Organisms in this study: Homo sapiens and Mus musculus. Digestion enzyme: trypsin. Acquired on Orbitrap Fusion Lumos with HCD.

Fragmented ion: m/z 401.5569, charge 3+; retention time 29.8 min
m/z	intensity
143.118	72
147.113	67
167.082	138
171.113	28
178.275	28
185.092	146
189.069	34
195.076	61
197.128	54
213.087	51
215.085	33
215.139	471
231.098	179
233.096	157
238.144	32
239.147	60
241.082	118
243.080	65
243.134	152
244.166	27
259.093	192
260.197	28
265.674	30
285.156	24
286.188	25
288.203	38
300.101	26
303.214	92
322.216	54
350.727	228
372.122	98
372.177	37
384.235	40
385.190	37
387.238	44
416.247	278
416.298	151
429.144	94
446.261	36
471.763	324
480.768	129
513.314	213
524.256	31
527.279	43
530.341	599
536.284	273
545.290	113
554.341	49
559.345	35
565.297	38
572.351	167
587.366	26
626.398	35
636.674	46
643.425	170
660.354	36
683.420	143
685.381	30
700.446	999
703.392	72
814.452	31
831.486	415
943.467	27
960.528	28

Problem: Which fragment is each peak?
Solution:
- y1, 147.113
- y2, 303.214
- y3, 416.298
- y4, 530.341
- y4^2, 265.674
- y5, 643.425
- y5^2, 322.216
- y6, 700.446
- y6^2, 350.727
- y7, 831.486
- y7^2, 416.247
- y8, 960.528
- y8^2, 480.768
- y9^2, 545.290
- b2, 243.134
- b3, 372.177
- y2-NH3, 286.188
- y4-NH3, 513.314
- y5-NH3, 626.398
- y6-NH3, 683.420
- y8-H2O^2, 471.763
- y9-H2O^2, 536.284
- a2, 215.139
- internal-GL-CO, 143.118
- internal-GL, 171.113
- internal-MG, 189.069
- internal-EE-CO, 231.098
- internal-EE-H2O, 241.082
- internal-EE, 259.093
- internal-GLN, 285.156
- internal-NLR, 384.235

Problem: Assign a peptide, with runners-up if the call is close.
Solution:
- LEEMGLNLRK, probability 0.99

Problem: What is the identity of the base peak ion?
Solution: m/z 700.446 is assigned as y6, that is, the last 6 residues (GLNLRK), charge 1+.